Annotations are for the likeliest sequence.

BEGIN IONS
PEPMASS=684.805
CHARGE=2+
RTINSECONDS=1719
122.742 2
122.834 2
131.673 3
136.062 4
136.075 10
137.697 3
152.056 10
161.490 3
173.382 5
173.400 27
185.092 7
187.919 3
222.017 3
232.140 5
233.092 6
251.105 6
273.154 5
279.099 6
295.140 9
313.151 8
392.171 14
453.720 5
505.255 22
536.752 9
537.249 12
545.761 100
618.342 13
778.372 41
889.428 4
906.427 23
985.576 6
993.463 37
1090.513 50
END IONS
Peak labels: {"232.140": "y(2)", "392.171": "y(3)", "505.255": "y(4)", "618.342": "y(5)", "778.372": "y(6)", "906.427": "y(7)", "453.720": "y(7)(2+)", "993.463": "y(8)", "1090.513": "y(9)", "545.761": "y(9)(2+)", "279.099": "b(2)", "536.752": "y(9)-H2O(2+)", "537.249": "y(9)-NH3(2+)", "251.105": "a(2)", "185.092": "int PS", "295.140": "int PSQ-H2O", "313.151": "int PSQ", "136.075": "imm(Y)"}
Match: YDPSQC(cam)ILC(cam)GR (confident)
Modified residues: carbamidomethylation on C6 and carbamidomethylation on C9
Chemical formula: C56H89N17O19S2
Calculated monoisotopic mass: 1367.5962 Da
Explained intensity: 81%

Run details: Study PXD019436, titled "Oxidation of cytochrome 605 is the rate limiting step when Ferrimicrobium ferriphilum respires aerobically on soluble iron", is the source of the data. The sample was prepared from Ferrimicrobium acidiphilum DSM 19497. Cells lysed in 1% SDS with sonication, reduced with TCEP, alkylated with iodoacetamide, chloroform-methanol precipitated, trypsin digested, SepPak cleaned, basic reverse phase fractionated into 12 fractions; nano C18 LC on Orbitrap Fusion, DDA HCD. Recorded for this sample: run type: fraction series; strain: DSM 19497; material: cells; fraction: basic reverse phase fraction 08. Proteins were cut into peptides with trypsin. Fragment spectra were generated by HCD and measured on Orbitrap Fusion.